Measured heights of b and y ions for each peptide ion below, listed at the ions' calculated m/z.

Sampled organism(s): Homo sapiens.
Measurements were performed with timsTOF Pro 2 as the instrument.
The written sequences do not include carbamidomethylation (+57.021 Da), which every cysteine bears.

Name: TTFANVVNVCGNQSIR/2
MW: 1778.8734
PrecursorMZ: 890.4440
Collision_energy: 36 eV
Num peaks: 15
350.171 86 b3
375.235 98 y3
535.251 69 b5
634.320 100 b6
674.358 76 y6
733.388 60 b7
834.389 59 y7
933.457 26 y8
946.499 41 b9
1047.500 75 y9
1106.530 44 b10
1146.568 98 y10
1245.637 69 y11
1277.594 38 b12
1405.653 52 b13

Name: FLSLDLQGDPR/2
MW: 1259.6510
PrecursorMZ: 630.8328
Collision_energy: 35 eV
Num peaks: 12
272.172 60 y2
348.192 38 b3
444.220 38 y4
572.279 77 y5
576.303 30 b5
685.363 52 y6
689.387 54 b6
800.390 55 y7
817.445 35 b7
913.474 41 y8
1000.506 100 y9
1113.590 48 y10

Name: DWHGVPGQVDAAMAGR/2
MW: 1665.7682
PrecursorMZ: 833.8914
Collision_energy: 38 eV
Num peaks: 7
434.218 49 y4
496.194 45 b4
595.262 100 b5
790.388 40 y8
976.464 44 b9
1072.520 25 y11
1228.610 79 y13

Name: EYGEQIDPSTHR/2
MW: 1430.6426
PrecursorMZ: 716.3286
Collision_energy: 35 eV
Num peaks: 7
293.113 73 b2
479.177 38 b4
597.310 100 y5
712.337 58 y6
825.421 100 y7
835.347 54 b7
953.480 90 y8

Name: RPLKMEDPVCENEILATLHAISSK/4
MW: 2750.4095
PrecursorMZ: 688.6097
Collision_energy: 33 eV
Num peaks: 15
378.215 54 b6^2+
484.255 83 b8^2+
495.340 48 b4
626.381 72 b5
698.893 51 y13^2+
735.347 81 b12^2+
755.423 45 b6
799.869 34 b13^2+
843.430 19 y15^2+
856.411 31 b14^2+
856.489 46 y8
870.450 26 b7
927.526 49 y9
941.491 100 y17^2+
1066.571 28 b9

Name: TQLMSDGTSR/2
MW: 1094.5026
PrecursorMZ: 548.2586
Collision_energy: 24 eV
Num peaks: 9
230.114 57 b2
343.198 25 b3
420.220 30 y4
474.238 28 b4
535.247 41 y5
561.270 21 b5
622.279 25 y6
753.320 54 y7
866.404 100 y8

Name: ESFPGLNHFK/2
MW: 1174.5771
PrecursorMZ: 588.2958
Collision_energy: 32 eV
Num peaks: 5
431.240 83 y3
658.367 90 y5
715.389 81 y6
812.441 100 y7
959.510 44 y8